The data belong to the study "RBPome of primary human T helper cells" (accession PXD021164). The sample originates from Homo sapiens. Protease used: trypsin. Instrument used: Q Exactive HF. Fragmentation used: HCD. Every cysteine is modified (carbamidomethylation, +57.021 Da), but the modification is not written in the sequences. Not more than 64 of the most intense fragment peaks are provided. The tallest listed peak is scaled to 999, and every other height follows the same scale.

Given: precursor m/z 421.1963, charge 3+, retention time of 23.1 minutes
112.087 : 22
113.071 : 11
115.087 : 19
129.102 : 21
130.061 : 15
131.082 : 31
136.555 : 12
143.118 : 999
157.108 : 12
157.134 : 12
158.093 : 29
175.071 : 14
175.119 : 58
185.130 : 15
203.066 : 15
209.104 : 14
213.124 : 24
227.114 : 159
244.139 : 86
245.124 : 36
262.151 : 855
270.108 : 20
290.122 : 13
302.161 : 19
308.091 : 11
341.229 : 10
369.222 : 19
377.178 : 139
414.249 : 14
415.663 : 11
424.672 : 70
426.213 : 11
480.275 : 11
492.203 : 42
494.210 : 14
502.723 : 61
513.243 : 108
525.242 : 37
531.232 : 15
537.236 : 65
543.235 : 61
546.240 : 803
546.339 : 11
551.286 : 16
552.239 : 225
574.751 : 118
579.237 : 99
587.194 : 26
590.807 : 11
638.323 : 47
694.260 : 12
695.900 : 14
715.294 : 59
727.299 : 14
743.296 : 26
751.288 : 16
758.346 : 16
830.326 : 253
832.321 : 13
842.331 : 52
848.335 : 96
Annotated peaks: none made
Plausible peptides: no peptide assigned
Observed mass: 1260.567 Da